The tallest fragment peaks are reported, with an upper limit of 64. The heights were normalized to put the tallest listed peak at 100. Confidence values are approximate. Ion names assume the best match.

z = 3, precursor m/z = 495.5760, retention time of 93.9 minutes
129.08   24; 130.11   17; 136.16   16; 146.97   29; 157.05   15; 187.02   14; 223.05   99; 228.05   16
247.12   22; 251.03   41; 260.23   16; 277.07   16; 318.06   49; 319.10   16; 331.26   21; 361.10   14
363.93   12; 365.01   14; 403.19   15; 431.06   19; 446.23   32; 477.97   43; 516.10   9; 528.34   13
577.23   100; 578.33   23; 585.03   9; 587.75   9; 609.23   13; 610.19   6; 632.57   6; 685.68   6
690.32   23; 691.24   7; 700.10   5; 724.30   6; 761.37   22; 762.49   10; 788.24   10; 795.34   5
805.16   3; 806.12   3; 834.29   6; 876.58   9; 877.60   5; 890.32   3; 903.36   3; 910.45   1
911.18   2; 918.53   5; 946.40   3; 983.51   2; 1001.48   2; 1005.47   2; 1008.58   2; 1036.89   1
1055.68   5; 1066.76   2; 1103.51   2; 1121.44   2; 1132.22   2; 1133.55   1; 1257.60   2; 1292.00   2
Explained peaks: y1+ 146.97; y2+ 260.23; y3+ 331.26; y4+ 446.23; y5+ 577.23; y6+ 690.32; y7+ 761.37; y10+ 1121.44; b2+ 251.03; b4+ 477.97; b5+ 609.23; b6+ 724.30; b7+ 795.34; y1-H2O+ 129.08; b8-H2O+ 890.32; a2+ 223.05; immonium Y 136.16; y5+ isotope 578.33; b5+ isotope 610.19; y6+ isotope 691.24; y7+ isotope 762.49
Proposed sequence: SYLNMDAIMDAIK - secure, 99%
Modifications: none | Molecular formula: C64H105N15O21S2 | Error: +0.7 ppm | Backbone bonds with an ion: 11 of 12 | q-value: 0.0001 | From protein: Propionyl-CoA carboxylase alpha chain, mitochondrial (pcca.L, A0A1L8HH71)

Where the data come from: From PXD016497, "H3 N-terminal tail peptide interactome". This sample is of Xenopus laevis origin. Digestion enzyme: trypsin. Spectra were acquired by HCD fragmentation; the instrument was Orbitrap Fusion. Low-resolution MS/MS; allow 0.5 m/z on fragment masses.